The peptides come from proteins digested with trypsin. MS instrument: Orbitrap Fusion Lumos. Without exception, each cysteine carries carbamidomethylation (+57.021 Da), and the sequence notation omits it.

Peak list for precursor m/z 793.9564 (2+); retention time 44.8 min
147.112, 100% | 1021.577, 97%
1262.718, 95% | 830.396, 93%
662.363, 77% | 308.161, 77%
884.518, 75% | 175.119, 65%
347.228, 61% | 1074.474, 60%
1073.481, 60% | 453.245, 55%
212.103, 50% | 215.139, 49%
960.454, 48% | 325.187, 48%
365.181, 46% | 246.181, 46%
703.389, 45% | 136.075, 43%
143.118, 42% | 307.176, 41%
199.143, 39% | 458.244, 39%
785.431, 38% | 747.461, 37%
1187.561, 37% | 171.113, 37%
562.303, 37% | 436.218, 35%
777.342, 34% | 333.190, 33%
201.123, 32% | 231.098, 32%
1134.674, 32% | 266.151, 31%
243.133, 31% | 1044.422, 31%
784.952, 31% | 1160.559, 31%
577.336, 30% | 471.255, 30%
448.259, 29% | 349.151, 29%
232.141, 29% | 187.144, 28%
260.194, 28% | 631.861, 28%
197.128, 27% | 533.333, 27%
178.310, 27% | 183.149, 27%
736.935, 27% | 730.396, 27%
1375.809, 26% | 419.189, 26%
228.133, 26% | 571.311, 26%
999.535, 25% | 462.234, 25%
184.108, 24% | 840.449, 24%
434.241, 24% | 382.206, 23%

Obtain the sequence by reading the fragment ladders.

The precursor, m/z 793.9564 with charge state 2+, has neutral mass 1585.898 Da.

y ions, from the C-terminus, starting at water plus a proton (19.018):
y1 147.112: +128.094 = K
y2 246.181: +99.069 = V
y3 347.228: +101.047 = T
y5 533.333: +186.105 = possibly S + V (order not shown)
y7 747.461: +214.128 = possibly L/I + T (order not shown)
y8 884.518: +137.057 = H
y9 1021.577: +137.059 = H
y10 1134.674: +113.097 = L/I
y? 1262.718: +128.044 = possibly Q, or A + G (order not shown)
y? 1375.809: +113.091 = L/I
Step from the last y ion to MH+: 211.10 = possibly N + P (order not shown)

b series, N-terminal residue first, counted from a proton (1.007):
b2 212.103: +211.096 = possibly N + P (order not shown)
b3 325.187: +113.084 = L/I
b4 382.206: +57.019 = G
b5 453.245: +71.039 = A
b7 703.389: +250.144 = possibly H + L/I (order not shown)
b8 840.449: +137.060 = H

Result: [gap 211.096]LGALHH[gap 214.128][gap 186.105]TVK, incomplete where a mass is shown. Any L could be I.

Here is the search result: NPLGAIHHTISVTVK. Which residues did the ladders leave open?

NP accounts for the 211.096 gap (calc. 211.096).
TI accounts for the 214.128 gap (calc. 214.132).
SV accounts for the 186.105 gap (calc. 186.100).
Total: 1585.894 Da calculated, 1585.898 Da from the precursor.

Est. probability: 99%
Ion assignments:
ion	m/z
int LG-28	143.118
y1	147.112
int LG	171.113
a2	184.108
int TI-28	187.144
int TI-18	197.128
int IS	201.123
b2	212.103
int TI	215.139
y2	246.181
b3-18	307.176
b3-17	308.161
b3	325.187
y3	347.228
b4-17	365.181
b4	382.206
b5-17	436.218
b5	453.245
b9(2+)	471.255
y5	533.333
b11-18(2+)	562.303
b11(2+)	571.311
y12(2+)	631.861
b13-18(2+)	662.363
b7	703.389
y14(2+)	736.935
y7	747.461
p-18(2+)	784.952
p-17(2+)	785.431
b8	840.449
y8	884.518
y9	1021.577
y10	1134.674
y12	1262.718
y13	1375.809